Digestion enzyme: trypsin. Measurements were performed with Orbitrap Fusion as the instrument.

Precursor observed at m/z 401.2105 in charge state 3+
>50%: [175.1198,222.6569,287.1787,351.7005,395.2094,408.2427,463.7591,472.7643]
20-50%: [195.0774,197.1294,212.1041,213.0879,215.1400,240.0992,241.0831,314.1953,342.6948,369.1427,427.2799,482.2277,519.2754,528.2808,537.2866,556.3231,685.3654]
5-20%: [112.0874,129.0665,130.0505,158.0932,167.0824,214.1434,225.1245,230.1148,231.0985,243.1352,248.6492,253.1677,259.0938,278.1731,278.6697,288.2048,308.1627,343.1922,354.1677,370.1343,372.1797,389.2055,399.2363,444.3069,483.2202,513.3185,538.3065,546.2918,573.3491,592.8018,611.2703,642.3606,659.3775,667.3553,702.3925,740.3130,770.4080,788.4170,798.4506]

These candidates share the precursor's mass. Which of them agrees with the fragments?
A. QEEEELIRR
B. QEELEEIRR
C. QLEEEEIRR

Answer: B (QEELEEIRR). Matched b and y ions stand at 6 for A, 10 for B and 8 for C.

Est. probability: 0.99
Annotated peaks:
112.0874: immonium R-NH3
158.0932: y_1-NH3
175.1198: y_1
214.1434: y_3-NH3^2+
215.1400: int EL-CO
222.6569: y_3^2+
225.1245: int EL-H2O
230.1148: a_2
231.0985: int EE-CO
240.0992: b_2-H2O
241.0831: b_2-NH3
243.1352: int EL
259.0938: int EE
278.1731: y_4-H2O^2+
287.1787: y_4^2+
314.1953: y_2-NH3
342.6948: y_5-H2O^2+
351.7005: y_5^2+
354.1677: int EEL-H2O
369.1427: b_3-H2O
372.1797: int EEL
395.2094: prec-H2O^3+
399.2363: y_6-H2O^2+
408.2427: y_6^2+
427.2799: y_3-NH3
444.3069: y_3
463.7591: y_7-H2O^2+
472.7643: y_7^2+
482.2277: b_4-H2O
528.2808: y_8-H2O^2+
537.2866: y_8^2+
556.3231: y_4-NH3
573.3491: y_4
611.2703: b_5-H2O
685.3654: y_5-NH3
702.3925: y_5
740.3130: b_6-H2O
798.4506: y_6-NH3